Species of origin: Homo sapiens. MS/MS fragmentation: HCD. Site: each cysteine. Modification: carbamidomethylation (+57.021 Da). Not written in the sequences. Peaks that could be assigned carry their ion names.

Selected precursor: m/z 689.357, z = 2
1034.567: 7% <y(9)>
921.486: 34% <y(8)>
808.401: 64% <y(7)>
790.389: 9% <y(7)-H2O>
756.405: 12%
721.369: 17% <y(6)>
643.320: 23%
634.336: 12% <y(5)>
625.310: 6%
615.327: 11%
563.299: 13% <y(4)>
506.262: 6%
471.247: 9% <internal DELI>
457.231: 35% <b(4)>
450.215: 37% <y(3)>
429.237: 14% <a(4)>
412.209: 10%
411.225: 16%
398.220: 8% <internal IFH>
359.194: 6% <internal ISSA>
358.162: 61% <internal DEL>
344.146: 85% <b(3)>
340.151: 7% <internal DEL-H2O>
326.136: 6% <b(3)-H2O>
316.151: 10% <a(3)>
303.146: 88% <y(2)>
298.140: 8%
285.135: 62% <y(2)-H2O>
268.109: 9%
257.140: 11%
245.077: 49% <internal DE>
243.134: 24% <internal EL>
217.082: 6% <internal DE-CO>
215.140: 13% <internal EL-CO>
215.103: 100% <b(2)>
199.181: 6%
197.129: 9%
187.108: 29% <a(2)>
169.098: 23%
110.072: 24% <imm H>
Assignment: VDELISSAIFHF [0.99]
PTMs: none; Formula: C65H96N14O19; Bonds covered: 9 of 11